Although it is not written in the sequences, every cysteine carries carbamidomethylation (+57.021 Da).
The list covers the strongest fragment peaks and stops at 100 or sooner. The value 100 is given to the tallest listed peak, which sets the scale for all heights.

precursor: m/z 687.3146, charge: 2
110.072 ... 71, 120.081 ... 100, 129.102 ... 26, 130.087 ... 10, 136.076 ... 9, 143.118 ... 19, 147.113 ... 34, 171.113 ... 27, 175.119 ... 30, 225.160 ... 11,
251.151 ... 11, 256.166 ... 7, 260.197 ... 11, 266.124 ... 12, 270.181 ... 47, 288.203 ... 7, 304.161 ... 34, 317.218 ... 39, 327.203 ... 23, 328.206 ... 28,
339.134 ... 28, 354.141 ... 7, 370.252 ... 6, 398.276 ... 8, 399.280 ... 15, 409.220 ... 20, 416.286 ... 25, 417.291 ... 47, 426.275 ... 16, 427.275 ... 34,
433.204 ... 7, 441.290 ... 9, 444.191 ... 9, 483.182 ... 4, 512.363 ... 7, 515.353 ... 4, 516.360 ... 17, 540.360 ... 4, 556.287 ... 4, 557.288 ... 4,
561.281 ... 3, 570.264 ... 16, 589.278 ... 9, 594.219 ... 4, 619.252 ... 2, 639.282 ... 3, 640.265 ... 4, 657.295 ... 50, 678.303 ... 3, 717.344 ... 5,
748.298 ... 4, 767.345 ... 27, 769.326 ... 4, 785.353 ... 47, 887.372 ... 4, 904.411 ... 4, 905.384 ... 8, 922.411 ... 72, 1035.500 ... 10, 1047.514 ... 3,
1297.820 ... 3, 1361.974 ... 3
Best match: [+27.9949]-YFLHQSHEER
Probability correct: 90%
Modifications: formylation on the N-terminus | Precursor mass error: -1.0 ppm | Cleavages seen: 8 of 9 | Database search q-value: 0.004 | Source protein: Ferritin heavy chain (Fth1, P09528) | Location: 55-64 | Protein's organism: Mus musculus | Neutral mass: 1372.615 Da
Fragment annotation:
- 110.072: immonium H
- 120.081: immonium F
- 136.076: immonium Y
- 175.119: y(1)
- 251.151: int. LH
- 266.124: int. HQ
- 304.161: y(2)
- 339.134: b(2)
- 354.141: int. SHE
- 433.204: y(3)
- 483.182: int. SHEE
- 561.281: a(4)
- 570.264: y(4)
- 589.278: b(4)
- 639.282: y(5)-H2O
- 640.265: y(5)-NH3
- 657.295: y(5)
- 767.345: y(6)-H2O
- 785.353: y(6)
- 904.411: y(7)-H2O
- 905.384: y(7)-NH3
- 922.411: y(7)
- 1035.500: y(8)

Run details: Sample species: Mus musculus. The sample: material: small intestine-derived extracellular vesicles; treatment: high-fat diet; extract: ultracentrifugation and sucrose cushion EV pellet. Protein digestion was performed with trypsin. The spectra were recorded on Q Exactive HF.